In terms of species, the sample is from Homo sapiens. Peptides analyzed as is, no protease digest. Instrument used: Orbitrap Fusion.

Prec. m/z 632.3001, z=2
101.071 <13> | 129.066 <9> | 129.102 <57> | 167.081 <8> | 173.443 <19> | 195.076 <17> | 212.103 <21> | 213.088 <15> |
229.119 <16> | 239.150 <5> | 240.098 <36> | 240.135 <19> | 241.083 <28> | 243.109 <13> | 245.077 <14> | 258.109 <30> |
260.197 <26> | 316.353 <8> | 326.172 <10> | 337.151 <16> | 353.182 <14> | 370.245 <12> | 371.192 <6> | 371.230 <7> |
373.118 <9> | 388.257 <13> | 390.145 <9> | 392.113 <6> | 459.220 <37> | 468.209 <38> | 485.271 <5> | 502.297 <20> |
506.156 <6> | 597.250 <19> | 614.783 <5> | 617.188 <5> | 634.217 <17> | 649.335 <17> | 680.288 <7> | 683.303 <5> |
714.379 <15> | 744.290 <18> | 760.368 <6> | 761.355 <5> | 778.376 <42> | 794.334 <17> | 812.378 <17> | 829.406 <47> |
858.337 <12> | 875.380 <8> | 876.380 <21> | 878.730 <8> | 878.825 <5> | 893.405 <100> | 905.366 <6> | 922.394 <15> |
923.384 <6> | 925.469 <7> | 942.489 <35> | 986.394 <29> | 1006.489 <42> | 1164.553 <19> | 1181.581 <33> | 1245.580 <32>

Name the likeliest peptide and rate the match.
QEIDEM(ox)NQKL
ID confidence: 99%
Lower-ranked matches: none found

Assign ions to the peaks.
a1 at 101.071; int ID at 229.119; b2-H2O at 240.098; b2-NH3 at 241.083; int NQ at 243.109; int DE at 245.077; b2 at 258.109; y2 at 260.197; b3-H2O at 353.182; y3-H2O at 370.245; b3 at 371.192; y3-NH3 at 371.230; y3 at 388.257; int M(ox)NQ at 390.145; int DEM(ox) at 392.113; b4-H2O at 468.209; y4-NH3 at 485.271; y4 at 502.297; int DEM(ox)N at 506.156; b5-H2O at 597.250; y5 at 649.335; y6-CH4SO at 714.379; b6-H2O at 744.290; y6-H2O at 760.368; y6-NH3 at 761.355; y6 at 778.376; y7-CH4SO at 829.406; b7-H2O at 858.337; y7-NH3 at 876.380; y7 at 893.405; y8-CH4SO at 942.489; b8-H2O at 986.394; y8 at 1006.489

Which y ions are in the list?
y2, y3, y4, y5, y6, y7 and y8.

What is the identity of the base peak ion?
m/z 893.405 corresponds to y7, i.e. the last 7 residues (DEMNQKL), charge 1+.

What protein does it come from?
Histone-lysine N-methyltransferase SETMAR (SETMAR, Q53H47), residues 561 to 570.

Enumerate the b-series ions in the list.
b2 and b3.